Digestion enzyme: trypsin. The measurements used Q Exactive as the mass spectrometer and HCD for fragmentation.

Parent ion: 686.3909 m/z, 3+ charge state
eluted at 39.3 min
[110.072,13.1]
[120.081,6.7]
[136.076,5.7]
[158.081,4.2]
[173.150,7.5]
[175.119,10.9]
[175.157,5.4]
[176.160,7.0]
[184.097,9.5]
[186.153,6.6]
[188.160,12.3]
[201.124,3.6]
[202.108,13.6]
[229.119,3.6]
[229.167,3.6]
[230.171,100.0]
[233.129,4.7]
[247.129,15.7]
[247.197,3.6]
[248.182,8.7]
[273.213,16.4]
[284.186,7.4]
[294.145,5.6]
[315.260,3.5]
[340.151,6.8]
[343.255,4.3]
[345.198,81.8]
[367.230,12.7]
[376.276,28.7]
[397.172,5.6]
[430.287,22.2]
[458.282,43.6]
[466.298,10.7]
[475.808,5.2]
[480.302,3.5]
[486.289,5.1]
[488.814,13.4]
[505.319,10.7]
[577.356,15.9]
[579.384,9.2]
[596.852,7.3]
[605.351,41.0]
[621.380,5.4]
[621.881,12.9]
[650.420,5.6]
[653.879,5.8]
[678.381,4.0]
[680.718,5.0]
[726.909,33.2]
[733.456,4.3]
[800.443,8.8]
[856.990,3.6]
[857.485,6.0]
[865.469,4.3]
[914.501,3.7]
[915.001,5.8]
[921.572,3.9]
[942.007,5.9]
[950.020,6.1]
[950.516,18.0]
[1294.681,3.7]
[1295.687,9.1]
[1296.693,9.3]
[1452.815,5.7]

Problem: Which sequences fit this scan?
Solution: [+229.1629]-DIFPYSENK[+229.1629]EK[+229.1629]
ID confidence: 99%
Also possible: none found

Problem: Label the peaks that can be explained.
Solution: 120.081 -> immonium F, 136.076 -> immonium Y, 230.171 -> intact tag, 345.198 -> b1, 376.276 -> y1, 430.287 -> a2, 458.282 -> b2, 480.302 -> y4-NH3^2, 488.814 -> y4^2, 505.319 -> y2, 577.356 -> a3, 596.852 -> y6^2, 605.351 -> b3, 678.381 -> y7^2, 680.718 -> precursor-NH3^3, 726.909 -> y8^2, 800.443 -> y9^2, 856.990 -> y10^2, 857.485 -> y10^2 isotope, 865.469 -> b5, 1452.815 -> y8

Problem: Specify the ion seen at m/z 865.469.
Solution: The identity of the m/z 865.469 peak is b5: the first 5 residues (DIFPY), charge 1+.

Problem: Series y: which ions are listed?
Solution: y1, y2, y4, y6, y7, y8, y9 and y10.

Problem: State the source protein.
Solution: PC4 and SFRS1-interacting protein (Psip1, Q99JF8), residues 57 to 67.

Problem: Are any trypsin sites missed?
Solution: Yes; the enzyme missed 1, after K9.